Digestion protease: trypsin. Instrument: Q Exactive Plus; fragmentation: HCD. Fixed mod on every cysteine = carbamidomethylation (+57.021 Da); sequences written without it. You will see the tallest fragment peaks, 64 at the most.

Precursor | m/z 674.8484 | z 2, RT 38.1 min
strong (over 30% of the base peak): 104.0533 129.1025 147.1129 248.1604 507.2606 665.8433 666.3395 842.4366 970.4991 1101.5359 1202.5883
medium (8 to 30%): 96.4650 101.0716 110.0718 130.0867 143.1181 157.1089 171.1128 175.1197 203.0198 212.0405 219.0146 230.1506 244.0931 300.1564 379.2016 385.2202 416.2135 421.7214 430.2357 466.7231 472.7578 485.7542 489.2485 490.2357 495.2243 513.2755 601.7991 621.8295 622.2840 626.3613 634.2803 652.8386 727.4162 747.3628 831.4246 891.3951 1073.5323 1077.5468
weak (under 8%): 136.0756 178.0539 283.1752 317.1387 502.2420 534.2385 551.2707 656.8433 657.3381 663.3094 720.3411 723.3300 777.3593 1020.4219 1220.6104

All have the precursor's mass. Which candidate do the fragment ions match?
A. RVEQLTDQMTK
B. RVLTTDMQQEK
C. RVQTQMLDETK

Answer: A
A count of matched b and y ions gives 18 for A, 5 for B and 6 for C.

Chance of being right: 0.99
Peak annotations:
mz,ion
101.0716,imm Q
104.0533,imm M
129.1025,y1-H2O
130.0867,y1-NH3
147.1129,y1
230.1506,y2-H2O
244.0931,internal-DQ
248.1604,y2
379.2016,y3
385.2202,b3
421.7214,b7 2+
485.7542,b8 2+
489.2485,y4-H2O
490.2357,y4-NH3
507.2606,y4
513.2755,b4
551.2707,b9 2+
601.7991,b10 2+
622.2840,y5
626.3613,b5
665.8433,p-H2O 2+
666.3395,p-NH3 2+
723.3300,y6
727.4162,b6
842.4366,b7
970.4991,b8
1101.5359,b9
1202.5883,b10